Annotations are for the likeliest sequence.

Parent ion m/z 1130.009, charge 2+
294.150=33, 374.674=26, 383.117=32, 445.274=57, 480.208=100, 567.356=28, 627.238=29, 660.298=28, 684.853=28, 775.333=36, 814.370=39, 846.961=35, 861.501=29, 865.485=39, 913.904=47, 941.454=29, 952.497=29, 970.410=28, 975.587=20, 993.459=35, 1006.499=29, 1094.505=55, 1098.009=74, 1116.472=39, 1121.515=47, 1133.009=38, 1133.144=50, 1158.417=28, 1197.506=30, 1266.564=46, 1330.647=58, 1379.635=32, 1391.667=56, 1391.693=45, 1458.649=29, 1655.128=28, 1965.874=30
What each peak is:
294.150: y2
480.208: y4
993.459: y10
1098.009: precursor-64^2
1121.515: precursor-17^2
1266.564: b12
1379.635: y14
1965.874: b20
Peptide candidates:
1. HANGENAWTGIDGNTGAIADM[Oxidation]K | 0.60
Precursor neutral mass: 2258.003 Da

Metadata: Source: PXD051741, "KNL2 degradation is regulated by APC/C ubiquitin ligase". This one is from Arabidopsis thaliana. Sample conditions: extract: IgG bead affinity purification, in-gel tryptic digest. The proteins underwent trypsin digestion. MS/MS acquired on maXis.